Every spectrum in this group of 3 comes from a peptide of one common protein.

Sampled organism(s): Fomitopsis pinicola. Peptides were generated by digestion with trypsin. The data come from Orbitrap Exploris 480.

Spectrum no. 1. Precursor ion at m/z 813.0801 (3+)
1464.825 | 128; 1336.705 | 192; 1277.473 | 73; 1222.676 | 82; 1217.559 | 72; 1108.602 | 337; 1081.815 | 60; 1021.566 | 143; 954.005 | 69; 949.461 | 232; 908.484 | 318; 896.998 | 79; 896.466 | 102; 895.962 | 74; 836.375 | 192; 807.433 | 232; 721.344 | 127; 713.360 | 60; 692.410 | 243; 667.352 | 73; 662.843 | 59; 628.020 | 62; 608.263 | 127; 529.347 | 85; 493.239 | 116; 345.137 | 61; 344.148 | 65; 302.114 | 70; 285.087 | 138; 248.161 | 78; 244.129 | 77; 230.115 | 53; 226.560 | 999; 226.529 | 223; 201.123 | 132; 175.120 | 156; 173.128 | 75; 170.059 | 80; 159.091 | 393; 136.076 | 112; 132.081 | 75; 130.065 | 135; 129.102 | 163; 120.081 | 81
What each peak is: y1+ +R at 175.120, y4+ +IQI at 529.347, y5+ +Y at 692.410, y6+ +D at 807.433, y7+ +T at 908.484, y8+ +L at 1021.566, y9+ +S at 1108.602, y11+ +DI at 1336.705, y16++ at 954.005, b2+ +WD at 302.114, int DVE at 344.148, imm Y at 136.076, imm W at 159.091
Call: WDTQDVEVKDISLTDYIQIR, secure, 99%

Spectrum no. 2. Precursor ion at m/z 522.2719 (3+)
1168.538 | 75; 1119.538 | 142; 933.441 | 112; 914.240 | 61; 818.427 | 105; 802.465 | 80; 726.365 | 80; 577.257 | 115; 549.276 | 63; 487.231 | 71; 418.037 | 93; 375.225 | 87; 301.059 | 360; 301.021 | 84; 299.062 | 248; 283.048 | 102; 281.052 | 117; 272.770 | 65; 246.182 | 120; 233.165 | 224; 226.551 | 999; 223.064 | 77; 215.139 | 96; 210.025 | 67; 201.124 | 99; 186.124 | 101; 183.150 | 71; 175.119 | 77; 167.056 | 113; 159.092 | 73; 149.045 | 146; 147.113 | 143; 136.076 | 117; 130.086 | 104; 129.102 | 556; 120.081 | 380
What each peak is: y1+ +K at 147.113, y2+ +V at 246.182, y3+ +E at 375.225, y7+ at 818.427, y9+ +WD at 1119.538, y12++ +FGK at 726.365, y1-H2O+ at 129.102, y1-NH3+ at 130.086, a2+ at 233.165, int GKWD at 487.231, imm F at 120.081, imm W at 159.092
Call: LFGKWDTQDVEVK, secure, 99%

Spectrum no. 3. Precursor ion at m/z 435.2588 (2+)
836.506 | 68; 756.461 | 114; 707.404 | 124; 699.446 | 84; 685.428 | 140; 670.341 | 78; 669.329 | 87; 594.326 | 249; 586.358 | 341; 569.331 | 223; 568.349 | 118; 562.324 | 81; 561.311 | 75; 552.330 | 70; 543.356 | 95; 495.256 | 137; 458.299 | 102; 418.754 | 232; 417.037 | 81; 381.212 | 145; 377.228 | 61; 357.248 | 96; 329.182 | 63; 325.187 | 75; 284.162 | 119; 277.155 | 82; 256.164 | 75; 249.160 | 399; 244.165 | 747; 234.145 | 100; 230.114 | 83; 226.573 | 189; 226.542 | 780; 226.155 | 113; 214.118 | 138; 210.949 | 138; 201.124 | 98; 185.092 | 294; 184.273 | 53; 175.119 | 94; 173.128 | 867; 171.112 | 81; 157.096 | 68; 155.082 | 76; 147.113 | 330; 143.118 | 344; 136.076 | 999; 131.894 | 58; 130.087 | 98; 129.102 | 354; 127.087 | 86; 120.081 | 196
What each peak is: y1+ +K at 147.113, y2+ +P at 244.165, y3+ +L at 357.248, y4+ +T at 458.299, y5+ +Q at 586.358, y6+ +V at 685.428, y7+ +A at 756.461, b2+ +[+42.0106]-AA at 185.092, b3+ +V at 284.162, y1-H2O+ at 129.102, y1-NH3+ at 130.087, y2-H2O+ at 226.155, y5-H2O+ at 568.349, y5-NH3+ at 569.331, b5-H2O+ at 495.256, a2+ at 157.096, a3+ at 256.164, int VQT at 329.182
Call: [+42.0106]-AAVQTLPK, secure, 99%

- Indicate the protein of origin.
  Small ribosomal subunit protein uS7 domain-containing protein (FOMPIDRAFT_1022768, S8ECD5, Fomitopsis schrenkii).

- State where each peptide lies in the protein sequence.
  AAVQTLPK (2-9), LFGKWDTQDVEVK (20-32), WDTQDVEVKDISLTDYIQIR (24-43).

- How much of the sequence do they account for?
  covered=32; length=203 residues; coverage=16%